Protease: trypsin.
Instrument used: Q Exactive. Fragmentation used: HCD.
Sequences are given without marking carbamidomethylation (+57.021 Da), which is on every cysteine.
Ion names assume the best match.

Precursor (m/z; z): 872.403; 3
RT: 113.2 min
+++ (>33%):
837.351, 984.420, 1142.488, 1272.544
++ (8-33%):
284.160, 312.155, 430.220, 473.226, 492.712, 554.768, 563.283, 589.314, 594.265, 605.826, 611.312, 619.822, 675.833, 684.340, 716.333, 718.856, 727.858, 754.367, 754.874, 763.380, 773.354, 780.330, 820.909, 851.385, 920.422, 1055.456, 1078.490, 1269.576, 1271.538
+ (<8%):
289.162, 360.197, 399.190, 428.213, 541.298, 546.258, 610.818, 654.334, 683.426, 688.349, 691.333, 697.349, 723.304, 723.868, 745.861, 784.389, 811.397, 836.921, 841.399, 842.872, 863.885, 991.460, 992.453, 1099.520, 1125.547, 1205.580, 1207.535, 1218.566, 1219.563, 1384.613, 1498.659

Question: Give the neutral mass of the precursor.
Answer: (m/z − 1.00728) × 3 = 2614.187 Da.

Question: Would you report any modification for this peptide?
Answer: Yes, modified as follows: acetylation on the N-terminus, oxidation on M1 and oxidation on M21.

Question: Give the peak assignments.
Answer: y2 289.162; y3 360.197; int(ANLE) 428.213; y9^2 492.712; y5 594.265; y7-CH4SO 716.333; y6 723.304; y8-CH4SO 773.354; y7 780.330; y8 837.351; y9-CH4SO 920.422; y9 984.420; y10-CH4SO 991.460; y10 1055.456; y11-CH4SO 1078.490; y11 1142.488; y12-CH4SO 1207.535; y12 1271.538; y12 M+1 1272.544; y13 1384.613; y14 1498.659

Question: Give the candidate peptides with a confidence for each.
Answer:
  [Acetyl]-M[Oxidation]DLSKPSTQANLESAFGGESM[Oxidation]ANR, probability 85%

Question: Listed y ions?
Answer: y2, y3, y5, y6, y7, y8, y9, y10, y11, y12, y13 and y14.

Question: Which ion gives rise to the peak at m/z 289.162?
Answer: mz=289.162; ion=y2; description=the last 2 residues (NR), charge 1+

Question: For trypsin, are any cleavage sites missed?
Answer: No, none.